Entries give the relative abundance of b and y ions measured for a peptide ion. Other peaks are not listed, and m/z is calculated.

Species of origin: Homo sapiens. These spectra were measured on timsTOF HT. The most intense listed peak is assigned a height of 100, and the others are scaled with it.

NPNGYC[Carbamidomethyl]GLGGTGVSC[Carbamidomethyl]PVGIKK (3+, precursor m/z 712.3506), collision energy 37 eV
x 630.34; ab 44; ann y13++
x 641.43; ab 35; ann y6
x 706.26; ab 100; ann b6
x 715.40; ab 37; ann y15++
x 795.41; ab 34; ann y16++
x 888.50; ab 14; ann y8
x 905.45; ab 32; ann y18++
x 962.47; ab 37; ann y19++
x 1247.55; ab 21; ann b13
x 1259.68; ab 24; ann y13

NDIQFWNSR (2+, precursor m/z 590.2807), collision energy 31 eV
x 262.15; ab 69; ann y2
x 343.16; ab 37; ann b3
x 376.19; ab 100; ann y3
x 471.22; ab 45; ann b4
x 562.27; ab 47; ann y4
x 618.29; ab 34; ann b5
x 709.34; ab 55; ann y5
x 837.40; ab 57; ann y6
x 950.48; ab 32; ann y7

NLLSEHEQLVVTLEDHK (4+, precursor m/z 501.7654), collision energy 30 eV
x 284.17; ab 49; ann y2
x 371.69; ab 86; ann y6++
x 399.20; ab 100; ann y3
x 428.25; ab 89; ann b4
x 527.30; ab 33; ann y9++
x 528.24; ab 40; ann y4
x 641.33; ab 66; ann y5
x 682.36; ab 64; ann b12++
x 742.37; ab 70; ann y6
x 823.39; ab 67; ann b7
x 841.44; ab 28; ann y7
x 940.51; ab 23; ann y8
x 951.45; ab 53; ann b8
x 1064.54; ab 60; ann b9

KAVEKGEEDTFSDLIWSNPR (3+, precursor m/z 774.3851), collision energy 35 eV
x 473.25; ab 58; ann y4
x 659.33; ab 48; ann y5
x 661.32; ab 20; ann b12++
x 718.83; ab 65; ann b13++
x 772.41; ab 38; ann y6
x 775.37; ab 100; ann b14++
x 1234.62; ab 63; ann y10

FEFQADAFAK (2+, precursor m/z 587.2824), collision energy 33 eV
x 365.22; ab 93; ann y3
x 436.26; ab 67; ann y4
x 551.28; ab 100; ann y5
x 622.32; ab 31; ann y6
x 750.38; ab 44; ann y7
x 897.45; ab 78; ann y8
x 1026.49; ab 33; ann y9

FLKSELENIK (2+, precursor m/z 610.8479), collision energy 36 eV
x 261.16; ab 86; ann b2
x 476.29; ab 64; ann b4
x 503.28; ab 100; ann y4
x 605.33; ab 68; ann b5
x 616.37; ab 68; ann y5
x 832.44; ab 53; ann y7
x 847.46; ab 62; ann b7
x 960.54; ab 29; ann y8
x 961.50; ab 49; ann b8
x 1074.58; ab 76; ann b9

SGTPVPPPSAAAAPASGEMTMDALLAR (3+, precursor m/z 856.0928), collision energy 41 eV
x 359.24; ab 64; ann y3
x 442.23; ab 46; ann b5
x 543.36; ab 82; ann y5
x 636.34; ab 21; ann b7
x 658.39; ab 34; ann y6
x 731.86; ab 50; ann y14++
x 789.43; ab 28; ann y7
x 820.42; ab 18; ann b9
x 890.48; ab 31; ann y8
x 891.46; ab 20; ann b10
x 1014.50; ab 100; ann y21++
x 1021.52; ab 16; ann y9
x 1063.02; ab 46; ann y22++
x 1104.57; ab 68; ann b13
x 1207.58; ab 27; ann y11
x 1359.69; ab 29; ann b16